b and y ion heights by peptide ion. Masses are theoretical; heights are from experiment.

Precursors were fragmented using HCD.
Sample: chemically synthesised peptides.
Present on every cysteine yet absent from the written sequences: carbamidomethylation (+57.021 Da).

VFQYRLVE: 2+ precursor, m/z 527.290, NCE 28
148.060;0.130 "y_1"
247.144;0.280 "b_2"
347.687;0.030 "b_5++"
375.203;0.060 "b_3"
404.229;0.120 "b_6++"
453.763;0.020 "b_7++"
477.756;0.100 "y_7++"
516.314;0.070 "y_4"
679.377;0.370 "y_5"
694.367;0.050 "b_5"
807.436;1.000 "y_6"
906.520;0.100 "b_7"
954.504;0.200 "y_7"

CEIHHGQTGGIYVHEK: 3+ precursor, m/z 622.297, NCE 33
147.113;0.560 "y_1"
276.155;0.440 "y_2"
290.081;0.710 "b_2"
367.656;0.280 "b_6++"
413.214;1.000 "y_3"
431.685;0.620 "b_7++"
482.209;0.190 "b_8++"
512.283;0.210 "y_4"
539.230;0.690 "b_10++"
540.224;0.340 "b_4"
595.772;0.390 "b_11++"
663.333;0.330 "y_12++"
675.346;0.890 "y_5"
677.304;0.530 "b_12++"
731.863;0.370 "y_13++"
788.405;0.460 "y_14++"
795.368;0.180 "b_14++"
845.452;0.370 "y_7"
862.362;0.170 "b_7"
902.473;0.780 "y_8"
1003.521;0.500 "y_9"
1077.453;0.230 "b_10"
1188.601;0.260 "y_11"

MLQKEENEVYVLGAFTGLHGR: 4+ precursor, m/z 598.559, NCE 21
232.140;0.023 "y_2"
245.132;0.091 "b_2"
320.680;0.023 "y_6++"
343.526;0.023 "y_10+++"
369.199;0.034 "y_3"
373.190;0.034 "b_3"
376.549;0.023 "y_11+++"
394.214;0.045 "y_7++"
429.733;0.045 "y_8++"
430.903;0.125 "y_12+++"
437.210;0.034 "b_7++"
458.243;0.636 "y_9++"
463.926;0.034 "y_13+++"
482.283;0.023 "y_4"
501.732;0.318 "b_8++"
514.785;0.602 "y_10++"
539.305;0.057 "y_5"
551.266;0.239 "b_9++"
564.320;0.409 "y_11++"
632.798;0.227 "b_10++"
640.353;0.068 "y_6"
645.851;1.000 "y_12++"
673.681;0.057 "y_18+++"
682.332;0.125 "b_11++"
695.385;0.114 "y_13++"
716.367;0.205 "y_19+++"
738.874;0.045 "b_12++"
754.062;0.114 "y_20+++"
759.371;0.023 "b_6"
759.907;0.023 "y_14++"
767.385;0.023 "b_13++"
787.421;0.034 "y_7"
873.413;0.023 "b_7"
915.480;0.045 "y_9"
1002.456;0.148 "b_8"
1028.564;0.023 "y_10"
1101.525;0.091 "b_9"
1264.588;0.045 "b_10"
1363.656;0.011 "b_11"

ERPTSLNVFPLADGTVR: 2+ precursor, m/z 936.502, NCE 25
175.119;0.143 "y_1"
274.187;0.018 "y_2"
286.151;0.161 "b_2"
432.257;1.000 "y_4"
547.283;0.018 "y_5"
793.930;0.018 "y_15++"
798.410;0.018 "b_7"
828.457;0.071 "y_8"
871.981;0.482 "y_16++"
897.479;0.036 "b_8"
975.526;0.071 "y_9"
1044.547;0.071 "b_9"
1188.637;0.036 "y_11"
1301.721;0.018 "y_12"
1388.753;0.018 "y_13"
1440.748;0.500 "b_13"
1586.854;0.107 "y_15"
1697.886;0.036 "b_16"

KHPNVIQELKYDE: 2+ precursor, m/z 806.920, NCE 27
148.060;0.040 "y_1"
263.087;0.050 "y_2"
266.161;1.000 "b_2"
363.214;0.030 "b_3"
409.238;0.020 "b_7++"
426.151;0.120 "y_3"
473.759;0.070 "b_8++"
477.257;0.020 "b_4"
530.301;0.070 "b_9++"
554.246;0.290 "y_4"
576.325;0.090 "b_5"
594.348;0.130 "b_10++"
667.330;0.130 "y_5"
674.343;0.170 "y_11++"
675.880;0.330 "b_11++"
689.409;0.110 "b_6"
733.394;0.430 "b_12++"
742.873;0.620 "y_12++"
796.372;0.080 "y_6"
817.468;0.070 "b_7"
924.431;0.070 "y_7"
946.510;0.160 "b_8"
1037.515;0.090 "y_8"
1059.595;0.360 "b_9"
1136.583;0.030 "y_9"
1187.690;0.090 "b_10"
1250.626;0.030 "y_10"
1347.679;0.740 "y_11"

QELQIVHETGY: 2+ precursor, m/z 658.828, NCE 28
182.081;0.890 "y_1"
239.103;0.800 "y_2"
258.108;0.950 "b_2"
340.150;0.230 "y_3"
371.193;0.630 "b_3"
469.193;0.100 "y_4"
489.256;0.020 "b_8++"
499.251;0.150 "b_4"
606.252;1.000 "y_5"
612.335;0.060 "b_5"
705.320;0.620 "y_6"
818.404;0.490 "y_7"
946.463;0.190 "y_8"
977.505;0.040 "b_8"
1059.547;0.170 "y_9"
1135.574;0.030 "b_10"

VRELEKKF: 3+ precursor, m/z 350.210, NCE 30
166.086;0.227 "y_1"
193.113;0.080 "b_3++"
211.642;0.027 "y_3++"
256.177;0.293 "b_2"
276.163;0.027 "y_4++"
294.181;0.480 "y_2"
332.705;0.067 "y_5++"
385.219;1.000 "b_3"
422.276;0.253 "y_3"
442.272;0.173 "b_7++"
475.277;0.173 "y_7++"
498.303;0.413 "b_4"
551.319;0.120 "y_4"
627.346;0.333 "b_5"
755.441;0.307 "b_6"

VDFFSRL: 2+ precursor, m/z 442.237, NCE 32
132.102;0.040 "y_1"
215.103;0.270 "b_2"
288.203;0.020 "y_2"
335.190;0.030 "y_5++"
362.171;0.020 "b_3"
375.235;0.320 "y_3"
522.303;0.540 "y_4"
669.372;1.000 "y_5"
784.399;0.810 "y_6"